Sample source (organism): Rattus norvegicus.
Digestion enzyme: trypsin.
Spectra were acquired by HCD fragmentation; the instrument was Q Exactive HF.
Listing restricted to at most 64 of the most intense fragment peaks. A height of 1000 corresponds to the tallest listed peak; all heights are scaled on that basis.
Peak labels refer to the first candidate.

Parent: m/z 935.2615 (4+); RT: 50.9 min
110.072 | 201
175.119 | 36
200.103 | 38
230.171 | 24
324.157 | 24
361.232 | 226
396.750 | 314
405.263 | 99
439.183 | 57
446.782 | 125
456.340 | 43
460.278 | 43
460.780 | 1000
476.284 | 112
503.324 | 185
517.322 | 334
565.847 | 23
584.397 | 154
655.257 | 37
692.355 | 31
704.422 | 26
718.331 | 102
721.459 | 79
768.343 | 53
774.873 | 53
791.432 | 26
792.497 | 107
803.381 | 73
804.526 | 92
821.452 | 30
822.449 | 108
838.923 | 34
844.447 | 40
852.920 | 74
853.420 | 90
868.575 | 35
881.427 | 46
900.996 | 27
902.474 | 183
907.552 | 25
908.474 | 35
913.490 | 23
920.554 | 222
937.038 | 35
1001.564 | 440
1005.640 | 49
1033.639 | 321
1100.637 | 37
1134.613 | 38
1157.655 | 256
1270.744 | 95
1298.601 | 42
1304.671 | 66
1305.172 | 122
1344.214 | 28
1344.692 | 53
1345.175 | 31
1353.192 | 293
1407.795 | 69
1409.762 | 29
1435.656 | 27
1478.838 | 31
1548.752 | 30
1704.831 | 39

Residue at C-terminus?
The residue is arginine (R).

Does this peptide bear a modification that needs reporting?
Yes, the peptide has a TMT 6/10/11-plex tag on the N-terminus.

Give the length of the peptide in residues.
The peptide has 32 residues.

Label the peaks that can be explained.
110.072  imm H
175.119  y1
200.103  internal AQ
230.171  cleaved tag
324.157  internal PPE
361.232  b4++
396.750  b5++
439.183  internal PPED
456.340  b2
460.780  b6++
476.284  y4
517.322  b7++
565.847  b8++
584.397  b3
655.257  internal PPEDSE
692.355  y6
704.422  b4-NH3
721.459  b4
791.432  y7
792.497  b5
844.447  b13++
900.996  b14++
902.474  y25+++
920.554  b6
1001.564  y9
1005.640  a7
1033.639  b7
1100.637  y10
1157.655  y11
1270.744  y12
1304.671  y24++
1305.172  y24++ iso1
1344.692  y25-NH3++
1353.192  y25++
1407.795  y13
1478.838  y14

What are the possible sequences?
(tmt)-LIQHAQIPPEDSEIITNMAHLGVPIVTDSTLR
ID confidence: 99%
Not ruled out: none in contention

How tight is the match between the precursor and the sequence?
The mass error is +3.9 ppm, as the calculated m/z is 935.2579.

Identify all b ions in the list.
b2, b3, b4, b5, b6, b7, b8, b13 and b14.

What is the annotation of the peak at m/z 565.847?
The ion b8++ accounts for m/z 565.847: the first 8 residues (LIQHAQIP), charge 2+.